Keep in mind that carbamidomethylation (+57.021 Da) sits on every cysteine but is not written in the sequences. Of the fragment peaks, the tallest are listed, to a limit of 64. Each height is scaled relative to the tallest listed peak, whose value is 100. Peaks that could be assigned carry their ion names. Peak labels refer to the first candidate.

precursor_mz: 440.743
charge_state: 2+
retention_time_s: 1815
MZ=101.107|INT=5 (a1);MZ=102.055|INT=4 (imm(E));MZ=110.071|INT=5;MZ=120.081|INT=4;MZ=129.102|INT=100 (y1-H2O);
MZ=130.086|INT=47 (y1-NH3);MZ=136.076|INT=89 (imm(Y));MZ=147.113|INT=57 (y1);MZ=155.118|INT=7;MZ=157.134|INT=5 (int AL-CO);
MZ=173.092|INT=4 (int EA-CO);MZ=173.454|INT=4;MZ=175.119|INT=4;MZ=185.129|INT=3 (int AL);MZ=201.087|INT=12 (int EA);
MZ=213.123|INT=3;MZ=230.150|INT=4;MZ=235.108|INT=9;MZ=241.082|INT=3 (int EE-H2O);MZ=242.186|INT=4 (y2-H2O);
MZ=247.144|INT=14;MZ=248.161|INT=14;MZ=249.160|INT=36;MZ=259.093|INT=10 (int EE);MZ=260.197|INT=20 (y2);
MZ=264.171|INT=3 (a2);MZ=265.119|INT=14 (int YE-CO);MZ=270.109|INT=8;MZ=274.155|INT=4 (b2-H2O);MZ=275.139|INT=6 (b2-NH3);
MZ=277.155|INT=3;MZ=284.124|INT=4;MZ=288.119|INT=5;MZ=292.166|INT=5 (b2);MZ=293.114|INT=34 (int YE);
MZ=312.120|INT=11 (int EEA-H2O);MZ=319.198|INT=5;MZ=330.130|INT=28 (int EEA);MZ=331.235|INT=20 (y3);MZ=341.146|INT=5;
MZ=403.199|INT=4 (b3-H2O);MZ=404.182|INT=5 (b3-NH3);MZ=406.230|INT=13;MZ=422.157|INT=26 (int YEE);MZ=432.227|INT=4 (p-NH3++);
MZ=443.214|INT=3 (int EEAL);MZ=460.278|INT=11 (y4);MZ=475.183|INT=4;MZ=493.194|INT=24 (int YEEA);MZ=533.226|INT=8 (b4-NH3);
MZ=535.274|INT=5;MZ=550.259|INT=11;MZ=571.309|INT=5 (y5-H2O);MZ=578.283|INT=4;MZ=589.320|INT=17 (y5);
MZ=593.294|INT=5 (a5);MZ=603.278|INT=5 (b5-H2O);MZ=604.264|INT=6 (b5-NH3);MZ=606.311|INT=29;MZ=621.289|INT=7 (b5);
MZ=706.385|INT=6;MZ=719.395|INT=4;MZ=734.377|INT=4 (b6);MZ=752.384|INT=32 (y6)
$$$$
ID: KYEEALK, 50%; or KYEEAIK, 50%
Observed mass: 879.471 Da
Probably mixed in: YIAESATK [z=2] - y2 248.161, b2 277.155, y3 319.198, y4 406.230, y5 535.274, y6 606.311, y7 719.395

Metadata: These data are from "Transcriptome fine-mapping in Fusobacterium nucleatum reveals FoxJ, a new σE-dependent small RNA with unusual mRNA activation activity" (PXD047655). The sample under study is from Fusobacterium nucleatum subsp. nucleatum ATCC 23726. Gel band excision with in-gel trypsin digestion, or reduction/alkylation, acetone precipitation, Lys-C/trypsin digestion of total protein; nanoLC-MS/MS on Orbitrap Fusion ETD with EASY-nLC 1000; MaxQuant label-free quantification. Recorded for this sample: strain: ATCC 23726; material: cells; genome: NZ_CP028109.1. Digest: trypsin. Peptides were fragmented with HCD and the spectra were recorded on Orbitrap Fusion.